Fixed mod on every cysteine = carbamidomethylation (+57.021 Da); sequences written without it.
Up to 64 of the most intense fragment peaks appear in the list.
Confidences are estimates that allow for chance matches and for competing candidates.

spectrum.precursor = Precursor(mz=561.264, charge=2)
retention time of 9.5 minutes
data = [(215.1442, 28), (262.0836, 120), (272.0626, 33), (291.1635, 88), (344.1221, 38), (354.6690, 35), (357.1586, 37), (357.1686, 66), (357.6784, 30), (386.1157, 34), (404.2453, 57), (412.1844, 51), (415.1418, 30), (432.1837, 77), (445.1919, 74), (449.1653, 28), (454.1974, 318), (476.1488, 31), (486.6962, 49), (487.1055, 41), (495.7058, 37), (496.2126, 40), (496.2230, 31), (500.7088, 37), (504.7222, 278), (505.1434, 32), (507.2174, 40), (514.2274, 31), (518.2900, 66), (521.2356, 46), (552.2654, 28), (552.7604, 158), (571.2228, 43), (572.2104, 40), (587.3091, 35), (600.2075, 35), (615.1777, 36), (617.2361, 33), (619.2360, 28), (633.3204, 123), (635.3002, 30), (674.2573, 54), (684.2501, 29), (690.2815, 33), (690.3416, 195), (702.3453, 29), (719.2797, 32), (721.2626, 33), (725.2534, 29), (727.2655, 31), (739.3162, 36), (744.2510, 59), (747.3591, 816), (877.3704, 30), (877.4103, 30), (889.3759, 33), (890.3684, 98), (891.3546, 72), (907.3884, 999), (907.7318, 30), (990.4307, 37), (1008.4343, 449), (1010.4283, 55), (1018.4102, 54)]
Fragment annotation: 291.1635 -> y3, 404.2453 -> y4, 518.2900 -> y5, 633.3204 -> y6, 690.3416 -> y7, 747.3591 -> y8, 907.3884 -> y9, 454.1974 -> y9^2, 1008.4343 -> y10, 504.7222 -> y10^2, 432.1837 -> b4, 889.3759 -> y9-H2O, 890.3684 -> y9-NH3, 445.1919 -> y9-H2O^2, 990.4307 -> y10-H2O, 496.2126 -> y10-NH3^2, 357.1586 -> b3-H2O, 552.2654 -> parent-H2O^2, 262.0836 -> int. TC
Best hit: ITCGGN(deam)NIGSK
How sure: fairly confident, 95%
Runners-up: none found
Modified residues: deamidation on N6
Elemental formula: C44H76N14O18S
Explained intensity: 68%
Residues the ladder does not order: G9-K11

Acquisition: The material is from Homo sapiens. Conditions of this sample: strain: NCI-H295R; treatment: control IgG pull-down; extract: immunoprecipitation. Protease for the digest: trypsin. The peptides were measured on Bruker Daltonics timsTOF series.